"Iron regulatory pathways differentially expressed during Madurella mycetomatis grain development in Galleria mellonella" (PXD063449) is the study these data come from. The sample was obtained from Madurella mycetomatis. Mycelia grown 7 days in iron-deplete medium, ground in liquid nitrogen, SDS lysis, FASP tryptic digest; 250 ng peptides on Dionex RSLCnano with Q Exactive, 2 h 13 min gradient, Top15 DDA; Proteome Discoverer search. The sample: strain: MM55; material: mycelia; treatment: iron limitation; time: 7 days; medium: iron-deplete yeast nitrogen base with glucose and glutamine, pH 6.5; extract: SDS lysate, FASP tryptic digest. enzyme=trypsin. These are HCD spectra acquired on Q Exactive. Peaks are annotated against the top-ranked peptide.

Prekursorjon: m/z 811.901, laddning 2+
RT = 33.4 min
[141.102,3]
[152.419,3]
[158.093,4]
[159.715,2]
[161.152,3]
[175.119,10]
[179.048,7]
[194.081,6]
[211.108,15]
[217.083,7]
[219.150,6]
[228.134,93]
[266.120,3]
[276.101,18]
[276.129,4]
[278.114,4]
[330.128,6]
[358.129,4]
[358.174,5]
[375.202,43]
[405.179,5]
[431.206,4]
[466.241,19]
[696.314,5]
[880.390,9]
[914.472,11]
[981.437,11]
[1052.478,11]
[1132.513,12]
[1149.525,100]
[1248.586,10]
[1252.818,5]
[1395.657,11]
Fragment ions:
- 175.119: y1 +R
- 466.241: y3 +QY
- 880.390: y7
- 981.437: y8 +T
- 1052.478: y9 +A
- 1149.525: y10 +P
- 1248.586: y11 +V
- 1395.657: y12 +F
- 228.134: b2 +VQ
- 375.202: b3 +F
- 158.093: y1-NH3
- 211.108: b2-NH3
- 358.174: b3-NH3
Suggested sequence: VQFVPATGQNDQYR
P(correct): 0.99
Calculated monoisotopic mass: 1621.7849 Da; Intensity explained: 74%; Protein: Far upstream element-binding protein 2 (MMYC01_201497, A0A175WEF1); Protein positions: 241-254; Stretches of unproven order: V1-Q2, G8-D11, Q12-Y13